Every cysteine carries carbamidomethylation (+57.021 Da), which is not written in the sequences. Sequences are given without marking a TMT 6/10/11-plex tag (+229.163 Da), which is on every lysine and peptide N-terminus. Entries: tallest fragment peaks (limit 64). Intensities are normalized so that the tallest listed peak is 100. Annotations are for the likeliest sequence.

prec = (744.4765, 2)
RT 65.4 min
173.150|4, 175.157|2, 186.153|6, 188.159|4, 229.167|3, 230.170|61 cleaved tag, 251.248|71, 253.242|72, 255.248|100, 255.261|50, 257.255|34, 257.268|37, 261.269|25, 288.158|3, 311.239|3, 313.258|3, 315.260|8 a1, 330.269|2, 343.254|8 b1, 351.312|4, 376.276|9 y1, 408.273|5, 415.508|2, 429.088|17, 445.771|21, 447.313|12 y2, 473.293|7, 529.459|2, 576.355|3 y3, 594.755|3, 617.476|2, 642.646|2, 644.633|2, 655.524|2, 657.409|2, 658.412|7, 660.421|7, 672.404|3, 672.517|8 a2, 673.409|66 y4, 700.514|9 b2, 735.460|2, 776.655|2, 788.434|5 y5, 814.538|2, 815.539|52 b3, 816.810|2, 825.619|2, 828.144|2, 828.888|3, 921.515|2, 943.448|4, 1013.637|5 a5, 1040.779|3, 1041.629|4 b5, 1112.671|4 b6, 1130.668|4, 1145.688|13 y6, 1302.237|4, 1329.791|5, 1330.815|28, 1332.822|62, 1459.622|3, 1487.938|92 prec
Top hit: IKDPEAK
Estimated probability: 0.98
Lower-ranked matches: none found
Mass error: +3.8 ppm
Share of listed intensity explained: 36%
Backbone bonds with an ion: 6 of 6
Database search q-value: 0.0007
Neutral mass: 1486.938 Da
Residues the ladder does not order: none

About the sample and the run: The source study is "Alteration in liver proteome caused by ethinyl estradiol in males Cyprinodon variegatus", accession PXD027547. Species sampled: Cyprinodon variegatus. The sample: run type: fraction series; material: liver; sex: male; TMT mix: 5 ethinyl estradiol 100 ng/L pools and 5 solvent control (DMSO) pools; time: 7 days exposure. Digestion protease: trypsin. Note that the instrument was LTQ Orbitrap Elite.